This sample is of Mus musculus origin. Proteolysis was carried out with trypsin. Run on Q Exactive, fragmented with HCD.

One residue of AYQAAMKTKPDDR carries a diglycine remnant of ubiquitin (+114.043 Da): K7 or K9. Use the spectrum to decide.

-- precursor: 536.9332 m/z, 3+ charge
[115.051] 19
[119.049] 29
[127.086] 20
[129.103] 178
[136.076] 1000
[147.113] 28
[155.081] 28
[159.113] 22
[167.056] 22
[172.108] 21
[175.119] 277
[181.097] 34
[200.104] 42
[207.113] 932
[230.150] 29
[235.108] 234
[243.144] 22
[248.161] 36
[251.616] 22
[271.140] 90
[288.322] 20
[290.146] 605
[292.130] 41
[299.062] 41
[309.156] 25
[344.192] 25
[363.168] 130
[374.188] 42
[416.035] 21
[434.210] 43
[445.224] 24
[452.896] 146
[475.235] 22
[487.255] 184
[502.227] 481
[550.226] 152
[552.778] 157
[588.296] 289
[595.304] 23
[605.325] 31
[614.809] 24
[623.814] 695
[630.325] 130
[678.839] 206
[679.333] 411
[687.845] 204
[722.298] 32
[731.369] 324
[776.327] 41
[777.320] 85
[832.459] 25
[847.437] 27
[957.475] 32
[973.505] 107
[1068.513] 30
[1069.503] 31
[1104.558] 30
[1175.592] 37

y5 at 630.325 and y6 at 731.369 can be explained by K7 but not by K9. With the modification at K7, the peptide reads AYQAAMK(gg)TKPDDR.

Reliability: almost certain
Fragment ions: 136.076 -> Y immonium, 207.113 -> a2, 623.814 -> y10^2+, 290.146 -> y2, 502.227 -> y4, 679.333 -> y11-17^2+, 731.369 -> y6, 588.296 -> y9^2+, 175.119 -> y1, 235.108 -> b2, 678.839 -> y11-18^2+, 687.845 -> y11^2+, 487.255 -> y7^2+, 552.778 -> y8^2+, 363.168 -> b3, 630.325 -> y5, 973.505 -> y7, 271.140 -> internal QAA, 434.210 -> b4, 200.104 -> internal QA, 374.188 -> internal MK(gg), 292.130 -> internal YQ, 1175.592 -> y9, 1104.558 -> y8, 230.150 -> internal TK, 344.192 -> internal K(gg)T, 614.809 -> y10-18^2+, 445.224 -> internal AMK(gg), 475.235 -> internal MK(gg)T, 251.616 -> y4^2+, 172.108 -> internal QA-28